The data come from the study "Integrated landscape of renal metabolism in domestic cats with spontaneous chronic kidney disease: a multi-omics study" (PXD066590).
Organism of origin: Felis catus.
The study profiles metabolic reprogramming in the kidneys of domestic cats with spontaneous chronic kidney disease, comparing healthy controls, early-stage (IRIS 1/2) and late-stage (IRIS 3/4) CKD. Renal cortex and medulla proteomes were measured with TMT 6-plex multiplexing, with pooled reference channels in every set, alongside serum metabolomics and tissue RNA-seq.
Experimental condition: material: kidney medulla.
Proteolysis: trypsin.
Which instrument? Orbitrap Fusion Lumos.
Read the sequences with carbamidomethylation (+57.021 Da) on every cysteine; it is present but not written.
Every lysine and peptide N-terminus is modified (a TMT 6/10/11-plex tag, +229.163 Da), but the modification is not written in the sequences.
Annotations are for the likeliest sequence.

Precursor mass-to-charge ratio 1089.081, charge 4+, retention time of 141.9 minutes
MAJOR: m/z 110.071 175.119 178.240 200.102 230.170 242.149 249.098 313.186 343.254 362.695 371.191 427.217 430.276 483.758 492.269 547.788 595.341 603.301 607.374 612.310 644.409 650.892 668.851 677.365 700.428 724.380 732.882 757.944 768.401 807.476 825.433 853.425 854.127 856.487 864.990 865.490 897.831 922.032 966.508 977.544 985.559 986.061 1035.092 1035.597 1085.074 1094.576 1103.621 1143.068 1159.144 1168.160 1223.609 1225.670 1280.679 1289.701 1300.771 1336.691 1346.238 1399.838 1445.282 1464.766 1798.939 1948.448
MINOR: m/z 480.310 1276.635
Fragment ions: y1 (175.119), y4 (430.276), y6 (644.409), y8 (856.487), y9²⁺ (607.374), y10 (1300.771), y10²⁺ (650.892), y11 (1399.838), y11²⁺ (700.428), y12²⁺ (757.944), y13²⁺ (807.476), y14²⁺ (864.990), y16²⁺ (985.559), y17²⁺ (1035.092), y18²⁺ (1103.621), y24²⁺ (1445.282), b1 (343.254), b2 (480.310), b3 (595.341), b4 (724.380), b4²⁺ (362.695), b5 (853.425), b5²⁺ (427.217), b6 (966.508), b6²⁺ (483.758), b7 (1094.576), b7²⁺ (547.788), b8 (1223.609), b8²⁺ (612.310), b9 (1336.691), b9²⁺ (668.851), b10 (1464.766), b10²⁺ (732.882), b11²⁺ (768.401), b17²⁺ (1143.068), y19-NH3²⁺ (1159.144), y21-NH3²⁺ (1280.679), b8-H2O²⁺ (603.301), a5 (825.433), internal-QA (200.102), internal-IQ (242.149), internal-LQA (313.186), internal-EIQ (371.191), immonium H (110.071), tag ion (230.170), y14²⁺ M+1 (865.490), y16²⁺ M+1 (986.061), y17²⁺ M+1 (1035.597)
Proposed peptides: {"LHDEEIQELQAQIQDQHVQIDVDVSKPDLTAALR": 0.99}
Bonds covered: 24 of 33
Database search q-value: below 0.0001
Organism: Felis catus
Residues whose order the peaks leave open: Q12-Q16, Q19-I20, P27-D28, L29-T30, A31-L33